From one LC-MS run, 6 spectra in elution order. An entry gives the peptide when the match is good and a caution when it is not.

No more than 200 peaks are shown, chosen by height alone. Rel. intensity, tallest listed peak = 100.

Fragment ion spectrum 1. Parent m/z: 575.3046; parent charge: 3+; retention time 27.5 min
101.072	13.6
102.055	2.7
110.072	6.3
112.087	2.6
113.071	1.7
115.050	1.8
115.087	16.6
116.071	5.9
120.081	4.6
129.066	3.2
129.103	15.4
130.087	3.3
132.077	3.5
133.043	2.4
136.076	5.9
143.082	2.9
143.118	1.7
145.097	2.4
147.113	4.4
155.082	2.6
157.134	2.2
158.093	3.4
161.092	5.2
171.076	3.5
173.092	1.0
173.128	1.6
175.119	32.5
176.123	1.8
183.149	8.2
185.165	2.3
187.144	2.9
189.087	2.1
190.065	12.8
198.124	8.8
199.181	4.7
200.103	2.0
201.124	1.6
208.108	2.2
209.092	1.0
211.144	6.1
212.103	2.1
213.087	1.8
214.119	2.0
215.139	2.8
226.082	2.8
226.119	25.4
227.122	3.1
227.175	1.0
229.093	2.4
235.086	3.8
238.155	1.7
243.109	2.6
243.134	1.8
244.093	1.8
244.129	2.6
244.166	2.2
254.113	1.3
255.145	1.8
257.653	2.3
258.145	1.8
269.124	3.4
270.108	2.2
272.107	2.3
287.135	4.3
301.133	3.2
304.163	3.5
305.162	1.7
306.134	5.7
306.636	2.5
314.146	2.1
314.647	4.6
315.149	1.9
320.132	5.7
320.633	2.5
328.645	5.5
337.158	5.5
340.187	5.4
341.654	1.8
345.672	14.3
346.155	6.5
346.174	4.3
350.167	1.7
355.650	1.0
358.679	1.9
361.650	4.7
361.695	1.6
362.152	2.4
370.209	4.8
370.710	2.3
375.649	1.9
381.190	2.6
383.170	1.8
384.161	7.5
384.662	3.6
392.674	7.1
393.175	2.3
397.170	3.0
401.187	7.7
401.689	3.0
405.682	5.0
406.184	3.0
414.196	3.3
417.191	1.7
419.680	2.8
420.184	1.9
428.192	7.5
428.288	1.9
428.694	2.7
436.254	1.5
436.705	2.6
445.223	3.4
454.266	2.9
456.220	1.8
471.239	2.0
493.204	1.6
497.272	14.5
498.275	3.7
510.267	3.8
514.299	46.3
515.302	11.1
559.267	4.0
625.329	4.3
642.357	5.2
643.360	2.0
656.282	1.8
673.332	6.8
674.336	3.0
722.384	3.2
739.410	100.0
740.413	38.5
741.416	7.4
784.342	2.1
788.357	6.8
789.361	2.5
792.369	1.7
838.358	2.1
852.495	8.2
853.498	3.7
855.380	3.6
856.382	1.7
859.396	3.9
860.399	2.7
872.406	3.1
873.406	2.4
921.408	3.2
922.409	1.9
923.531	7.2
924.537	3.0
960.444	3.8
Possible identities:
  [+57.0215]-C[+57.0215]KVNNQALPQPIER, probability 0.65
  C[+57.0215]K[+57.0215]VNNQALPQPIER, probability 0.10
Ions assigned, taking the likeliest candidate: imm. Q at 101.072 | imm. E at 102.055 | imm. R-NH3 at 112.087 | imm. C(cam) at 133.043 | y1-NH3+ at 158.093 | y1+ at 175.119 | y1+ isotope at 176.123 | LP-CO internal at 183.149 | a1+ at 190.065 | PQ-CO internal at 198.124 | QA internal at 200.103 | LP internal at 211.144 | VN internal at 214.119 | IE-CO internal at 215.139 | PQ internal at 226.119 | PQ internal isotope at 227.122 | NN internal at 229.093 | NQ internal at 243.109 | IE internal at 243.134 | y4++ at 257.653 | y2-NH3+ at 287.135 | y2+ at 304.163 | NQA internal at 314.146 | b5-NH3++ at 328.645 | b5++ at 337.158 | PIE internal at 340.187 | b2+ at 346.155 | y6-NH3++ at 361.695 | y6++ at 370.209 | y6++ isotope at 370.710 | b6-NH3++ at 392.674 | b6-NH3++ isotope at 393.175 | b6++ at 401.187 | b6++ isotope at 401.689 | b3-NH3+ at 428.192 | LPQP internal at 436.254 | b7++ at 436.705 | b3+ at 445.223 | VNNQ internal at 456.220 | y4-NH3+ at 497.272 | y4-NH3+ isotope at 498.275 | y4+ at 514.299 | y4+ isotope at 515.302 | b4+ at 559.267 | y5-NH3+ at 625.329 | y5+ at 642.357 | y5+ isotope at 643.360 | b5-NH3+ at 656.282 | y6-NH3+ at 722.384 | y6+ at 739.410 | y6+ isotope at 740.413 | y6+ 2nd isotope at 741.416 | b6-NH3+ at 784.342 | y7+ at 852.495 | y7+ isotope at 853.498 | b7-NH3+ at 855.380 | b7-NH3+ isotope at 856.382 | b7+ at 872.406 | b7+ isotope at 873.406 | y8+ at 923.531 | y8+ isotope at 924.537

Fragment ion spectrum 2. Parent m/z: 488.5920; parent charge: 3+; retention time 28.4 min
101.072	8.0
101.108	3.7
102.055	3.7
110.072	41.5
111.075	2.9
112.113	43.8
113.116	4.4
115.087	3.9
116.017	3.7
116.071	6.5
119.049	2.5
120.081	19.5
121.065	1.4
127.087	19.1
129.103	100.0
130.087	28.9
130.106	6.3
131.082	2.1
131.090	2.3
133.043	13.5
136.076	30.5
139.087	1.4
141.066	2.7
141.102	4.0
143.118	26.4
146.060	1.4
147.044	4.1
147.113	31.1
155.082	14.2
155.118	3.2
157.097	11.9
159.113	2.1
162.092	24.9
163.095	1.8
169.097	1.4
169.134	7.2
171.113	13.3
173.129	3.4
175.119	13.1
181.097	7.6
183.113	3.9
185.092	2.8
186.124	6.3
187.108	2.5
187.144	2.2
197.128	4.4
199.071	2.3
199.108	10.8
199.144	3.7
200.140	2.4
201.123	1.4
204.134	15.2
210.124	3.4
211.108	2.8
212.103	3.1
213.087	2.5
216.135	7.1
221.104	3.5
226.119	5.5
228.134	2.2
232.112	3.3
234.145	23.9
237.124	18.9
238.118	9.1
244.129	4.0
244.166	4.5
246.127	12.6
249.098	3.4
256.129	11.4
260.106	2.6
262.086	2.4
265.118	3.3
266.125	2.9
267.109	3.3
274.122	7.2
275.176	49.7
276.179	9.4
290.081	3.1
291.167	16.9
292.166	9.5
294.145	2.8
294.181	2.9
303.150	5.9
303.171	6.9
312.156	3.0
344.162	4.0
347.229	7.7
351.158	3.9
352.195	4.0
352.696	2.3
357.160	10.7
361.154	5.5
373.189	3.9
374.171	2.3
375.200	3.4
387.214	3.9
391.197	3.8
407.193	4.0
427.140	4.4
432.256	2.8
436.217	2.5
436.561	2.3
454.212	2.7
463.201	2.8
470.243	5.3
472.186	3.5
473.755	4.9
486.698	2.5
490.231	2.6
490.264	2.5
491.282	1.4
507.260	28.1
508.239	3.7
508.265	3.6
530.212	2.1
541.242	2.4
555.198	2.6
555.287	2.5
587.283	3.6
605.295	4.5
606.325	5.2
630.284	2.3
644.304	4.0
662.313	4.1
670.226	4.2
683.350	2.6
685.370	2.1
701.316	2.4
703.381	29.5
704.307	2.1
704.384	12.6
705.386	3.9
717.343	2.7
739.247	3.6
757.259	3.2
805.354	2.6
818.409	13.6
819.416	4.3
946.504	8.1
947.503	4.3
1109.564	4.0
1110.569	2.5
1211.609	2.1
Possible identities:
  VGPTYKDPVC[+57.0215]LSK, probability 0.99
Mods: carbamidomethylation on C10; Chemical formula: C65H106N16O20S; Stretches of unproven order: V1-G2, P3-T4
Ions assigned: imm. K at 101.108 | a2+ at 129.103 | y1-NH3+ at 130.087 | a2+ isotope at 130.106 | y1-NH3+ isotope at 131.090 | imm. C(cam) at 133.043 | imm. Y at 136.076 | b2-H2O+ at 139.087 | y1+ at 147.113 | b2+ at 157.097 | y2-H2O+ at 216.135 | y2+ at 234.145 | GPT-H2O internal at 238.118 | GPT internal at 256.129 | DPV internal at 312.156 | y3+ at 347.229 | y6++ at 352.195 | y6++ isotope at 352.696 | PVC[+57.0215] internal at 357.160 | C[+57.0215]LS internal at 361.154 | VC[+57.0215]L internal at 373.189 | YKD internal at 407.193 | y11+++ at 436.561 | PVC[+57.0215]L internal at 470.243 | DPVC[+57.0215] internal at 472.186 | y8++ at 473.755 | y4-NH3+ at 490.231 | PTYK internal at 490.264 | y4+ at 507.260 | TYKD internal at 508.239 | y4+ isotope at 508.265 | y9++ at 555.287 | PTYKD internal at 605.295 | y5+ at 606.325 | y6-H2O+ at 685.370 | y6+ at 703.381 | y6+ isotope at 704.384 | y6+ 2nd isotope at 705.386 | y7+ at 818.409 | y7+ isotope at 819.416 | y8+ at 946.504 | y8+ isotope at 947.503 | y9+ at 1109.564 | y9+ isotope at 1110.569

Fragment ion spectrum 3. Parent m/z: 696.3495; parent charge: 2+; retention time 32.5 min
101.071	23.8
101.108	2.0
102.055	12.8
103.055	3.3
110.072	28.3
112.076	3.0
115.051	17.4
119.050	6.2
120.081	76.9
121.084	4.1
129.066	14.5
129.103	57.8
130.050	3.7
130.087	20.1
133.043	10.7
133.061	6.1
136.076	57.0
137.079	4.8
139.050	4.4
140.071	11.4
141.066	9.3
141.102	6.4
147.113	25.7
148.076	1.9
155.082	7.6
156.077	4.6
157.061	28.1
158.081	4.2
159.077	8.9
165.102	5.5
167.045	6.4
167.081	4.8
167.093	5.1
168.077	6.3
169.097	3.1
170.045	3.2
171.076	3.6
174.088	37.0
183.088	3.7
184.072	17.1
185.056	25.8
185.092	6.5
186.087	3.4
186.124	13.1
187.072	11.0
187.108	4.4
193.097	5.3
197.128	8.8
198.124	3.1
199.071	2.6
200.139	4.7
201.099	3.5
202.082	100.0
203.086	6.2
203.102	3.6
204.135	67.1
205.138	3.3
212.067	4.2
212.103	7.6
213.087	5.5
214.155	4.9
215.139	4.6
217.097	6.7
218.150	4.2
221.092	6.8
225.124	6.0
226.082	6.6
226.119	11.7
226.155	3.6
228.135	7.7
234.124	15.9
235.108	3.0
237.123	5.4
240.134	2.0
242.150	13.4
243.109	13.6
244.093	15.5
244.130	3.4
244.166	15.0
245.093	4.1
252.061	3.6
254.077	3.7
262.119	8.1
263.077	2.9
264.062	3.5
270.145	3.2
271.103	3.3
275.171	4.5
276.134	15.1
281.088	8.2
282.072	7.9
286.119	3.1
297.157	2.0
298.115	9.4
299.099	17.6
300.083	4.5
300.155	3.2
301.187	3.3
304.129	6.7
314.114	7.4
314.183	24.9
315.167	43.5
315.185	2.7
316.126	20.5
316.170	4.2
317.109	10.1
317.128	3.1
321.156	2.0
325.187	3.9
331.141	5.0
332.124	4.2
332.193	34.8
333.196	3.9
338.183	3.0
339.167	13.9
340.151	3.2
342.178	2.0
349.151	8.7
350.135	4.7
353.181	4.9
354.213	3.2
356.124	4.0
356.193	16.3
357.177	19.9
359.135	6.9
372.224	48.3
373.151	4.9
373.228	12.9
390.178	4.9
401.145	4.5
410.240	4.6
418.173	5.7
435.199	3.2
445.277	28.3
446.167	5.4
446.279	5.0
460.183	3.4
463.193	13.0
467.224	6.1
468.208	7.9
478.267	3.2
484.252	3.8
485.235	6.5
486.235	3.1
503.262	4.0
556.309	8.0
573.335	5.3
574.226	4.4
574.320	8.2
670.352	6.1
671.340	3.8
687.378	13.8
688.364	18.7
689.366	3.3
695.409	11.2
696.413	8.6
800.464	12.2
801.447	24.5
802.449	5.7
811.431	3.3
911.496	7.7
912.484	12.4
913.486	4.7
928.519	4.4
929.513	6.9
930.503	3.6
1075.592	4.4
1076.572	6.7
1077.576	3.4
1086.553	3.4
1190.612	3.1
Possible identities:
  NSNFQLN[+0.9840]QLQGK, probability 0.70
  NSNFQLNQ[+0.9840]LQGK, probability 0.15
  NSNFQ[+0.9840]LNQLQGK, probability 0.10
Ions assigned, taking the likeliest candidate: imm. Q at 101.071 | imm. K at 101.108 | imm. F at 120.081 | imm. F isotope at 121.084 | y1-H2O+ at 129.103 | y1-NH3+ at 130.087 | y1+ at 147.113 | a2+ at 174.088 | b2-H2O+ at 184.072 | b2-NH3+ at 185.056 | QG internal at 186.087 | y2-H2O+ at 186.124 | y2-NH3+ at 187.108 | b2+ at 202.082 | b2+ isotope at 203.086 | y2+ at 204.135 | y2+ isotope at 205.138 | QL-CO internal at 214.155 | NF-CO internal at 234.124 | QL internal at 242.150 | N[+0.9840]Q internal at 244.093 | NF internal at 262.119 | FQ internal at 276.134 | b3-H2O+ at 298.115 | b3-NH3+ at 299.099 | y3-H2O+ at 314.183 | y3-NH3+ at 315.167 | y3-H2O+ isotope at 315.185 | b3+ at 316.126 | y3-NH3+ isotope at 316.170 | b3+ isotope at 317.128 | SNF-H2O internal at 331.141 | y3+ at 332.193 | y3+ isotope at 333.196 | SNF internal at 349.151 | QLN[+0.9840] internal at 357.177 | NFQ internal at 390.178 | a4+ at 435.199 | y4+ at 445.277 | b4-NH3+ at 446.167 | y4+ isotope at 446.279 | b4+ at 463.193 | QLN[+0.9840]Q internal at 485.235 | QLN[+0.9840]Q internal isotope at 486.235 | NFQL internal at 503.262 | y5-NH3+ at 556.309 | y5+ at 573.335 | b5-NH3+ at 574.226 | y6-NH3+ at 671.340 | y6+ at 688.364 | y6+ isotope at 689.366 | y7+ at 801.447 | y7+ isotope at 802.449 | y8-NH3+ at 912.484 | y8-NH3+ isotope at 913.486 | y8+ at 929.513 | y9+ at 1076.572 | y9+ isotope at 1077.576 | y10+ at 1190.612

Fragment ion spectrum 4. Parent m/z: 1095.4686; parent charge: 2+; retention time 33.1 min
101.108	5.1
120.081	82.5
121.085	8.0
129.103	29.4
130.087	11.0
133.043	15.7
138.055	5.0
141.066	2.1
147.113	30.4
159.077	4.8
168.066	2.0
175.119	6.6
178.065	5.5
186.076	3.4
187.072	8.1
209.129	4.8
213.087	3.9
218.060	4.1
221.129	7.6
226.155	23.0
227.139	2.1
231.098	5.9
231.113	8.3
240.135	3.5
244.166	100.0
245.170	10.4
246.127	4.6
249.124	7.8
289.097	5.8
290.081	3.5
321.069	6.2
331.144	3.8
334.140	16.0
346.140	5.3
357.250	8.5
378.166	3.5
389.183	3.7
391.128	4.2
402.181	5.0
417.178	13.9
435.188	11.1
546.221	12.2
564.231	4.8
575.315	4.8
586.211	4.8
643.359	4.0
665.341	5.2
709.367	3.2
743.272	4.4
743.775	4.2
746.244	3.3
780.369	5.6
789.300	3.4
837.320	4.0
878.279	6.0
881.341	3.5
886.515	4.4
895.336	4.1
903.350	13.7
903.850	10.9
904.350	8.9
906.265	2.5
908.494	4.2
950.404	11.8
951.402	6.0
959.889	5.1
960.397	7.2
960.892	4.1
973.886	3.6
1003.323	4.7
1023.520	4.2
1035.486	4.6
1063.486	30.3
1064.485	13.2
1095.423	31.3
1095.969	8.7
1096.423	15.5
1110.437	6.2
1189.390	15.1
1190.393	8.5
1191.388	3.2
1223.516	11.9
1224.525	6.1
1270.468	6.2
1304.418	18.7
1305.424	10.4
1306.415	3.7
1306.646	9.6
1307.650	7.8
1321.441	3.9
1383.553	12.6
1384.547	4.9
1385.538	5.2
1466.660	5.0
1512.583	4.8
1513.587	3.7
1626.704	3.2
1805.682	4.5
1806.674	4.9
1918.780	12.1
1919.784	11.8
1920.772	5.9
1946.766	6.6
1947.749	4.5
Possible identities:
  ADFTEC[+57.0215]C[+57.0215]PADDKAGC[+57.0215]LIPK with a sodium ion in place of a proton (+21.982 Da); the site is not settled, probability 0.90
Ions assigned: imm. K at 101.108 | imm. F at 120.081 | imm. F isotope at 121.085 | y1-H2O+ at 129.103 | y1-NH3+ at 130.087 | imm. C(cam) at 133.043 | y1+ at 147.113 | a2+ at 159.077 | b2+ at 187.072 | GC[+57.0215] internal at 218.060 | FT-CO internal at 221.129 | y2-H2O+ at 226.155 | y2-NH3+ at 227.139 | FT-H2O internal at 231.113 | y2+ at 244.166 | y2+ isotope at 245.170 | FT internal at 249.124 | AGC[+57.0215] internal at 289.097 | C[+57.0215]C[+57.0215] internal at 321.069 | GC[+57.0215]L internal at 331.144 | b3+ at 334.140 | y3+ at 357.250 | AGC[+57.0215]L internal at 402.181 | b4-H2O+ at 417.178 | b4+ at 435.188 | b5+ at 586.211 | b13-H2O++ at 743.272 | b13-H2O++ isotope at 743.775 | b6+ at 746.244 | a7+ at 878.279 | y8+ at 886.515 | b7+ at 906.265 | b17++ at 973.886 | b8+ at 1003.323 | b10+ at 1189.390 | b10+ isotope at 1190.393 | b10+ 2nd isotope at 1191.388 | b11+ at 1304.418 | b11+ isotope at 1305.424 | a17+ at 1918.780 | a17+ isotope at 1919.784 | a17+ 2nd isotope at 1920.772 | b17+ at 1946.766

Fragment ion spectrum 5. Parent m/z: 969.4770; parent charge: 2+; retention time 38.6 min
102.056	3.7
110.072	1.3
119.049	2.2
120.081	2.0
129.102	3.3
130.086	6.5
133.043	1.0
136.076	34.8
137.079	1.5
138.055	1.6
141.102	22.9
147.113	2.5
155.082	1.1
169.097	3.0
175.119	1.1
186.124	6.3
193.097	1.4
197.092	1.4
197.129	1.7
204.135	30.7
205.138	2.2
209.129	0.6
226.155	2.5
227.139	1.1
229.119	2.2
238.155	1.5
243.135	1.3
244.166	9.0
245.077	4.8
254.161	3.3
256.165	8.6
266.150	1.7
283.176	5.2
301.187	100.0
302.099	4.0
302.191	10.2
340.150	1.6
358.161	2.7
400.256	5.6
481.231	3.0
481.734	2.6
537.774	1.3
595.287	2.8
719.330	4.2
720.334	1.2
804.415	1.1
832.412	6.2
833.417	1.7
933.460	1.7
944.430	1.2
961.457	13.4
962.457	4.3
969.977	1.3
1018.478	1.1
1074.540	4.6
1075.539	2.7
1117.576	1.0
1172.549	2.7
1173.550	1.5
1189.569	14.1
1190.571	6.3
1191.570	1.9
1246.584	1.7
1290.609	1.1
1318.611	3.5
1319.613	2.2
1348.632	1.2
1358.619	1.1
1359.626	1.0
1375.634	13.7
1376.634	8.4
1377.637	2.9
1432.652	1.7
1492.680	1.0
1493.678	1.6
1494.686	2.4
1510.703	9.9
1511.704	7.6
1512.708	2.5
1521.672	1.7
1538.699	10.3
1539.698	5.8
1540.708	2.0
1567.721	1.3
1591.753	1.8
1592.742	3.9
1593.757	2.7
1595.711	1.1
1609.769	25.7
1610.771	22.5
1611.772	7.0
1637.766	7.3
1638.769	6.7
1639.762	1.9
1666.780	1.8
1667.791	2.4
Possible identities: unassigned

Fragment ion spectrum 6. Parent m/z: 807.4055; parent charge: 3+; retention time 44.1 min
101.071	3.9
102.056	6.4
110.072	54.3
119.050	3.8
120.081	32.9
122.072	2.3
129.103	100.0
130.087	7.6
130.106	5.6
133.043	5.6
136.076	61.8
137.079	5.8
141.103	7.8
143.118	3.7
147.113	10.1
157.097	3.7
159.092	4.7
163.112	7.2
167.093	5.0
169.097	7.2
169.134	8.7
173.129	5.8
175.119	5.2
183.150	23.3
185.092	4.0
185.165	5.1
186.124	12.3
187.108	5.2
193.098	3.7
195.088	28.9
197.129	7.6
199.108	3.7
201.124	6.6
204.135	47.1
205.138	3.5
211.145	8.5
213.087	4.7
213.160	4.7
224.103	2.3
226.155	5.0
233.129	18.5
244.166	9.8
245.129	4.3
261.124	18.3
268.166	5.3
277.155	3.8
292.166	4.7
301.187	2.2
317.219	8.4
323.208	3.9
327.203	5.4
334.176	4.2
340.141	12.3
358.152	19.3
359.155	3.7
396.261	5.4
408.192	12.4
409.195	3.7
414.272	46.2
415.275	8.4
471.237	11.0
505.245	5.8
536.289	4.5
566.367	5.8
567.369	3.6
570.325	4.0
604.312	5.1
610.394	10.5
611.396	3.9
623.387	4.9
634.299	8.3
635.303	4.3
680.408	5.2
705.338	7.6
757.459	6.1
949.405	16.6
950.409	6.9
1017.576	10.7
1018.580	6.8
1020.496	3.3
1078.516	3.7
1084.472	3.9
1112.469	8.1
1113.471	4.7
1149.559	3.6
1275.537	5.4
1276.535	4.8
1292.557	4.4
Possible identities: not identified

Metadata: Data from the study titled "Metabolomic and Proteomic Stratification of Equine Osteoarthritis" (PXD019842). The biological source of the sample is Equus caballus. Recorded for this sample: material: synovial fluid; extract: native (no depletion). Digest: trypsin. Source instrument: Q Exactive.